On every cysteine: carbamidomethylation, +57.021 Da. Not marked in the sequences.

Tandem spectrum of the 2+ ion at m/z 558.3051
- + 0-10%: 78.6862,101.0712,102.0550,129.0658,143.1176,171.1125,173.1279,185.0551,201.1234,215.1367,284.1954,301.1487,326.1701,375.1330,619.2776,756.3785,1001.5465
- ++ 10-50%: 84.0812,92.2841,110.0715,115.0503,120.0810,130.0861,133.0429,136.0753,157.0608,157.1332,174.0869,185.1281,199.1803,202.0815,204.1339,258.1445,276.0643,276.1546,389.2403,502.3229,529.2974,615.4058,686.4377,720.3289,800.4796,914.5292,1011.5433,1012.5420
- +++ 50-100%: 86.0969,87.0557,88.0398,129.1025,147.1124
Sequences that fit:
1. NSNNALILEK, 99%
Modifications: none; Molecular formula: C47H82N14O17; Mass error: -2.3 ppm; Source protein: Dual function enzyme: UDP-glucose 4-epimerase (GALE3, B8C6W7); Observed mass: 1114.596 Da
Explained peaks: K-NH3 immonium 84.0812, L/I immonium 86.0969, a1 87.0557, E immonium 102.0550, y1-H2O 129.1025, y1-NH3 130.0861, y1 147.1124, int AL-CO 157.1332, a2 174.0869, b2-NH3 185.0551, int AL 185.1281, b2 202.0815, y2-H2O 258.1445, y2 276.1546, y3 389.2403, y4 502.3229, y5 615.4058, y6 686.4377, y7 800.4796, y8 914.5292

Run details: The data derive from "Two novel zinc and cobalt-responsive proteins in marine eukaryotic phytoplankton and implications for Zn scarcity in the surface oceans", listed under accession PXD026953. Sample conditions: organism: Thalassiosira pseudonana; strain: CCMP1335; material: whole cells; treatment: zinc added (no cobalt); time: log phase; medium: EDTA-buffered trace metal seawater medium. Protein digestion was performed with trypsin. The data come from Q Exactive.